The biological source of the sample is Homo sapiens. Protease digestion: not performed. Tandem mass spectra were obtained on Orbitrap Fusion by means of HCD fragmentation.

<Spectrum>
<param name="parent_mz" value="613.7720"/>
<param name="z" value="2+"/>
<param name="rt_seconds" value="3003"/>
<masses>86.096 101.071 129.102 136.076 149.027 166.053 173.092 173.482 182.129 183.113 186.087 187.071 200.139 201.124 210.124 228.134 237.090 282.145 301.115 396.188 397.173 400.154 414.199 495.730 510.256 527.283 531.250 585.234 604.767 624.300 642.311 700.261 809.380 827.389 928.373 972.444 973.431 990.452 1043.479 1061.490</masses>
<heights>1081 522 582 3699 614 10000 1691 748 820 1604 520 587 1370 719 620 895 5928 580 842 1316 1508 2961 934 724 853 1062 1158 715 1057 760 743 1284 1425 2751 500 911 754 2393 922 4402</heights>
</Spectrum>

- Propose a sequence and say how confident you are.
    QVADIDGQYAM[Oxidation], very high, 99%

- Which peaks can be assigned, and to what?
  86.096 is imm(L/I), 101.071 is a1+, 136.076 is imm(Y), 166.053 is y1+, 173.092 is y2-CH4SO+, 186.087 is int. GQ, 187.071 is int. AD, 200.139 is a2+, 210.124 is b2-H2O+, 228.134 is b2+, 237.090 is y2+, 282.145 is b3-NH3+, 301.115 is int. DGQ, 396.188 is b4-H2O+, 397.173 is b4-NH3+, 400.154 is y3+, 414.199 is b4+, 510.256 is b5-NH3+, 527.283 is b5+, 585.234 is y5+, 604.767 is precursor-H2O++, 624.300 is b6-H2O+, 642.311 is b6+, 700.261 is y6+, 809.380 is b8-H2O+, 827.389 is b8+, 928.373 is y8+, 972.444 is b9-H2O+, 973.431 is b9-NH3+, 990.452 is b9+, 1043.479 is b10-H2O+, 1061.490 is b10+

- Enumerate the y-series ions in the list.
  y1, y2, y3, y5, y6 and y8.